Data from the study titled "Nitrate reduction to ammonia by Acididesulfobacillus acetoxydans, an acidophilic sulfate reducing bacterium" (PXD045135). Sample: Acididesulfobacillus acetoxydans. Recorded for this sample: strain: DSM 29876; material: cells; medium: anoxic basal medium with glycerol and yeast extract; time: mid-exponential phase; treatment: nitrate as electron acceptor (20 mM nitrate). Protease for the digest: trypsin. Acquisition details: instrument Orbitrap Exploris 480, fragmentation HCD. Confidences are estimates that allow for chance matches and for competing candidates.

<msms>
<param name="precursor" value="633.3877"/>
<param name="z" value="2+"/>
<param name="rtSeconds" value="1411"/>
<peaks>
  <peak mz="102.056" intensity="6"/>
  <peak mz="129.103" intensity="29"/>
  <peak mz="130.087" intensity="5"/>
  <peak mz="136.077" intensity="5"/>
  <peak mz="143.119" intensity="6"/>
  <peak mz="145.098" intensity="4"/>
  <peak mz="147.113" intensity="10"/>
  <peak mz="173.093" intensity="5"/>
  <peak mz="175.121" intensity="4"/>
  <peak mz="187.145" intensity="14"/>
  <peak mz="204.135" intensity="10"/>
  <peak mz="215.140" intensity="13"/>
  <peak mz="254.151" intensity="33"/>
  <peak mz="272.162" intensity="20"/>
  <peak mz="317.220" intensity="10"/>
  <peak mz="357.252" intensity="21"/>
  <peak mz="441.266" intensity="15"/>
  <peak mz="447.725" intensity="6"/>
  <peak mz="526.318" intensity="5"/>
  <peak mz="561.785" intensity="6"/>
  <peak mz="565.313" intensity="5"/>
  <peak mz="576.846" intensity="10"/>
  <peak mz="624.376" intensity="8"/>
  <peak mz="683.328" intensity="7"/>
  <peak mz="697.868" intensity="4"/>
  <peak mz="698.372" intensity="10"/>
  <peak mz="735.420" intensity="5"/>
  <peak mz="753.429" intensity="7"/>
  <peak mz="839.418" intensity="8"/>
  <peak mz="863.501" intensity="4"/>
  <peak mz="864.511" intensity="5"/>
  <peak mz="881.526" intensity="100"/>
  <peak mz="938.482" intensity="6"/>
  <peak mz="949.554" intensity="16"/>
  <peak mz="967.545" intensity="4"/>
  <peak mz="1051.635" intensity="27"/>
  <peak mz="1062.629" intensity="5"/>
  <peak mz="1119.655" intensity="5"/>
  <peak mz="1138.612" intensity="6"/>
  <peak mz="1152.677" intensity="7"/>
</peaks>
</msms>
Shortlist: {"LTGLPVRPDIGK": "high"}
Mods: none
Precursor mass error: +8.3 ppm
Share of listed intensity explained: 73%
From protein: UDP-N-acetylglucosamine--N-acetylmuramyl-(pentapeptide) pyrophosphoryl-undecaprenol N-acetylglucosamine transferase (murG, A0A8S0W573)
Peptide ends: one end was not made by the enzyme
Order not fixed by the main ion series: P5-D9
Marked peaks: 129.103 = y1-H2O | 130.087 = y1-NH3 | 147.113 = y1 | 187.145 = a2 | 204.135 = y2 | 215.140 = b2 | 254.151 = b3-H2O | 272.162 = b3 | 317.220 = y3 | 441.266 = y8++ | 526.318 = y10++ | 565.313 = internal-PVRPD | 576.846 = y11++ | 624.376 = precursor-H2O++ | 881.526 = y8 | 949.554 = b9 | 1051.635 = y10 | 1062.629 = b10 | 1119.655 = b11 | 1152.677 = y11